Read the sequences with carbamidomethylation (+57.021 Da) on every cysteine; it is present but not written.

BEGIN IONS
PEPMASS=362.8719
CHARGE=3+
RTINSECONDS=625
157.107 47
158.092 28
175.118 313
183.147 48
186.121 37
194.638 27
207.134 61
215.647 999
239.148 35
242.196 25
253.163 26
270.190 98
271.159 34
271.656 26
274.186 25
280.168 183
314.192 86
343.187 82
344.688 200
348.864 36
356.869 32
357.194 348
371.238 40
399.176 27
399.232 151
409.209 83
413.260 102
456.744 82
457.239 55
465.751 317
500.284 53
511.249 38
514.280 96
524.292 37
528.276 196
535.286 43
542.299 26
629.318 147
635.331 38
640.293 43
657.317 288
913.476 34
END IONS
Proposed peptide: RLEEEVRR
Confidence in the match: confident
Share of listed intensity explained: 88%
Cleavages seen: 6 of 7
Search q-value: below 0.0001
Order taken from the database: V6-R7
Assigned peaks:
y1-H2O 157.11
y1-NH3 158.09
y1 175.12
y3-NH3^2 207.13
y3^2 215.65
a2 242.20
b2-NH3 253.16
b2 270.19
y4-H2O^2 271.16
y4-NH3^2 271.66
y4^2 280.17
y2-NH3 314.19
y5^2 344.69
parent-H2O^3 356.87
parent-NH3^3 357.19
a3 371.24
b3 399.23
y6^2 409.21
y3-NH3 413.26
b7^2 456.74
y7-NH3^2 457.24
y7^2 465.75
b4-NH3 511.25
b4 528.28
y4-NH3 542.30
a5 629.32
b5-NH3 640.29
b5 657.32
y7-NH3 913.48

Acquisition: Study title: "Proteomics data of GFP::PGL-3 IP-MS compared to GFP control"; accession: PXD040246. The sample was obtained from Caenorhabditis elegans. The sample: material: embryos; treatment: heat stress (26 °C); extract: GFP-Trap immunoprecipitation. enzyme=trypsin. Instrument used: Orbitrap Exploris 480. Fragmentation used: HCD.